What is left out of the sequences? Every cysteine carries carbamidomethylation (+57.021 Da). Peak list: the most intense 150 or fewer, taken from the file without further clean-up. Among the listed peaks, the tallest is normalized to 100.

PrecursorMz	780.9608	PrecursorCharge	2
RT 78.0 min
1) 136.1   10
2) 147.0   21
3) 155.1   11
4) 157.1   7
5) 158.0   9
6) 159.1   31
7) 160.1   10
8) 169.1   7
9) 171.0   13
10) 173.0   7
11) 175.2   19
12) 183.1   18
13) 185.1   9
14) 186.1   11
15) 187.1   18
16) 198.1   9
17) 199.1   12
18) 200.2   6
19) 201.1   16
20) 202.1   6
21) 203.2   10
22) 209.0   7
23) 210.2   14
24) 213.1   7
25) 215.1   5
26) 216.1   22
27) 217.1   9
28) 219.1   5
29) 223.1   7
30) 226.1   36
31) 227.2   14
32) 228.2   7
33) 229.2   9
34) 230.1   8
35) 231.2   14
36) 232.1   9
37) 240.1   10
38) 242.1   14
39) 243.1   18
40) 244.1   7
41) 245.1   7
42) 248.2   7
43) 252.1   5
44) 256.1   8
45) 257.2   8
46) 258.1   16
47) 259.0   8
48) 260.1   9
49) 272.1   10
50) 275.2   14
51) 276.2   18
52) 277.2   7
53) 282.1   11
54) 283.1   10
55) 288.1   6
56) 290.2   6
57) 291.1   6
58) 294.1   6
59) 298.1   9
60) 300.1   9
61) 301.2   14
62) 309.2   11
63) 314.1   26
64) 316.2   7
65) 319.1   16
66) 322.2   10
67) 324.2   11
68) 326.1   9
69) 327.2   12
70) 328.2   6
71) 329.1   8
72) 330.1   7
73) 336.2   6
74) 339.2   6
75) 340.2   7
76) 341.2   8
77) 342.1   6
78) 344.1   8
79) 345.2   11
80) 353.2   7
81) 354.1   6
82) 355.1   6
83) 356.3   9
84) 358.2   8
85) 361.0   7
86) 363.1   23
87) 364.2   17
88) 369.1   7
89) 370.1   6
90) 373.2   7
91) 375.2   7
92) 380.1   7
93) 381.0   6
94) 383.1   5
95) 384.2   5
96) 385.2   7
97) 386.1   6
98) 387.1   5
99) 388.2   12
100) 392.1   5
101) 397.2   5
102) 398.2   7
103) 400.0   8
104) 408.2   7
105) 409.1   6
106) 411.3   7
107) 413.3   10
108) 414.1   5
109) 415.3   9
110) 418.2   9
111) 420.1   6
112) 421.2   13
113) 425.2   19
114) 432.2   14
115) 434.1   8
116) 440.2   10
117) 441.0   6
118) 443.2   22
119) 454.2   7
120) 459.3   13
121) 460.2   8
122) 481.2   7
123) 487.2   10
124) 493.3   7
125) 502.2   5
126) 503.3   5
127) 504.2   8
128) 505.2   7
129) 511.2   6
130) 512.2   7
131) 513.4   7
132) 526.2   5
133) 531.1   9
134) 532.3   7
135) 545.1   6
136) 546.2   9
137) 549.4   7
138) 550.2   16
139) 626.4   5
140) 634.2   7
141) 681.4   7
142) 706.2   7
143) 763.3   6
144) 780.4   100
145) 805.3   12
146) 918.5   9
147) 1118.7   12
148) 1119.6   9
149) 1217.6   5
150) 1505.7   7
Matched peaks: 147.0 y1 | 198.1 b2-H2O | 216.1 b2 | 275.2 y2 | 316.2 a3 | 326.1 b3-H2O | 327.2 b3-NH3 | 344.1 b3 | 388.2 y3 | 415.3 a4 | 425.2 b4-H2O | 443.2 b4 | 459.3 y4 | 502.2 a5 | 512.2 b5-H2O | 513.4 b5-NH3 | 546.2 y5 | 626.4 b6-NH3 | 706.2 y6 | 805.3 y7 | 918.5 y8 | 1118.7 y10 | 1119.6 y10 M+1 | 1217.6 y11
Potential peptides: {"TNKVSLIVCSALKK": "99%"}
PTMs: only the fixed ones; Elemental formula: C68H125N19O20S; Error: +0.1 ppm; Bond coverage: 11 of 13; Protein match: Thermoresistant gluconokinase (gntK, P46859); Organism: Escherichia coli

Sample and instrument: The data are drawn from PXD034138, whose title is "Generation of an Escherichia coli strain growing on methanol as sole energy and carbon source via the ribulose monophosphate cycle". Sample from Escherichia coli. Conditions of this sample: material: cells. The protease here was trypsin. The experiment used Orbitrap Fusion Lumos as its mass spectrometer. Fragment tolerance: 0.5 m/z.